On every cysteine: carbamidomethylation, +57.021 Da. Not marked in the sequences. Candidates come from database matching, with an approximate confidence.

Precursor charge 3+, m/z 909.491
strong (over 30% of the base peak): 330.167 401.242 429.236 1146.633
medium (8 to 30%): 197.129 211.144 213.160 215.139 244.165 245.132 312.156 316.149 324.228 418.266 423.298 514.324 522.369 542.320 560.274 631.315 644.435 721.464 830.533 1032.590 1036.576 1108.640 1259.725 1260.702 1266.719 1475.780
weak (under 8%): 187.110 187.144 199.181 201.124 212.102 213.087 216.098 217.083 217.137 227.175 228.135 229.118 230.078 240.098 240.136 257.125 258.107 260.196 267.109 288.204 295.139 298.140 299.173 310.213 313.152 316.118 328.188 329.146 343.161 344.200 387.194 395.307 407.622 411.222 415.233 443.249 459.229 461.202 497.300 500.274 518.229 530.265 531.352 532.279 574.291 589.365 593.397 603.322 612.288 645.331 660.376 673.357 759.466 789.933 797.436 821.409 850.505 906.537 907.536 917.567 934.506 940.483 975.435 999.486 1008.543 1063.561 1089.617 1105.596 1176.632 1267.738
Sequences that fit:
#1 VPILVAQEGESSQ[+0.9840]QLNDSSVIISALK 35%
#2 VPILVAQEGESSQQLNDSSVIISALK selected as M+1 35%
#3 VPILVAQEGESSQQ[+0.9840]LNDSSVIISALK 30%
Protein's organism: Homo sapiens; Measured neutral mass: 2725.451 Da
Labelled peaks (best match):
401.242,y4-NH3
1146.633,y11
522.369,b5
423.298,b4
418.266,y4
1032.590,y10
197.129,b2
644.435,y6
1259.725,y12
514.324,y5-NH3
830.533,y8
324.228,int PIL
721.464,b7
1036.576,b10
531.352,y5
850.505,b8
1105.596,b11-H2O
907.536,b9
917.567,y9
201.124,y4-NH3^2
343.161,int LND
299.173,int VAQ
593.397,b6
310.213,b3
260.196,y2
329.146,int AQE

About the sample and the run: Derived from Homo sapiens. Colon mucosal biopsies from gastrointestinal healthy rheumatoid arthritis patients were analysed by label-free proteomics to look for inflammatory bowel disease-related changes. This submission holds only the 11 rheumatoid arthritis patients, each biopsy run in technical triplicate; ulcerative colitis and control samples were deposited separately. Conditions of this sample: material: colon mucosa biopsy; clinical group: rheumatoid arthritis, gastrointestinal healthy; method: label-free LC-MS/MS, Q Exactive Plus, positive DDA. Enzymatic digestion was performed using trypsin. Fragmentation method: HCD.